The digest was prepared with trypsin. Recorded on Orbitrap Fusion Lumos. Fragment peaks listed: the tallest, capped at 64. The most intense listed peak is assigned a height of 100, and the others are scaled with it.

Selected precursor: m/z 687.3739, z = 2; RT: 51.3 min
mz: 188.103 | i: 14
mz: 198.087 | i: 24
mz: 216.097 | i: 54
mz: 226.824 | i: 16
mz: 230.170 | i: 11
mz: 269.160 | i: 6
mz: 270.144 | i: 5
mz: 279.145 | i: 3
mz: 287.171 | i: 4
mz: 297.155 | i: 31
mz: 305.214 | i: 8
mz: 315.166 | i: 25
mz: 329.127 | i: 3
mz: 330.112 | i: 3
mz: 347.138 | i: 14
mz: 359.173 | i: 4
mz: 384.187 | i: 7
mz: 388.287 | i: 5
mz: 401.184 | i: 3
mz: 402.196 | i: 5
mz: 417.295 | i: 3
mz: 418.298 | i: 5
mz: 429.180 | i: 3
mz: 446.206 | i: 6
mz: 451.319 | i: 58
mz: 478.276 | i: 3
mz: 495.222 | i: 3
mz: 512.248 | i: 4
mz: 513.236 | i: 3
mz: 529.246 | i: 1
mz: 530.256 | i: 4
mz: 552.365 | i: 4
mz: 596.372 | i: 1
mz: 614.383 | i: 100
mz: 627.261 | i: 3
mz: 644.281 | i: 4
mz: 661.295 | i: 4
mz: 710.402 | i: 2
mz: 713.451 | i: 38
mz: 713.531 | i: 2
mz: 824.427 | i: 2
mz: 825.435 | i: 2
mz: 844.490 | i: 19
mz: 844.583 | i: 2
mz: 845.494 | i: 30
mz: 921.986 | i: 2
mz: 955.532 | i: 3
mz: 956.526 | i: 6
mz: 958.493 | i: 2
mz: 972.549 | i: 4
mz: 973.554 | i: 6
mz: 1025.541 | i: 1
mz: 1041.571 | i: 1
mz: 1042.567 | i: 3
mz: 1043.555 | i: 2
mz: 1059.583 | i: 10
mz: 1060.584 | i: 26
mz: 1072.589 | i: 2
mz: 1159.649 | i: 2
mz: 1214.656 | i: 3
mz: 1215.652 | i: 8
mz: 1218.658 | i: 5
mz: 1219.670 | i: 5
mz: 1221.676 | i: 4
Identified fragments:
451.319: y1+ +K(tmtpro)
614.383: y2+ +Y
713.451: y3+ +V
844.490: y4+ +M
972.549: y5+ +Q
1059.583: y6+ +S
216.097: b2+ +NT
315.166: b3+ +V
402.196: b4+ +S
530.256: b5+ +Q
661.295: b6+ +M
596.372: y2-H2O+
1041.571: y6-H2O+
198.087: b2-H2O+
297.155: b3-H2O+
384.187: b4-H2O+
512.248: b5-H2O+
188.103: a2+
287.171: a3+
329.127: internal SQM-H2O
347.138: internal SQM
359.173: internal QMV
446.206: internal VSQM
305.214: cleaved tag
Likeliest peptide: NTVSQMVYK(tmtpro) [firm, 99%]
Calculated mass: 1372.7345 Da
Mass error: -0.9 ppm
Explained intensity: 69%
Bonds covered: 7 of 8
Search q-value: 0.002
Measured neutral mass: 1372.733 Da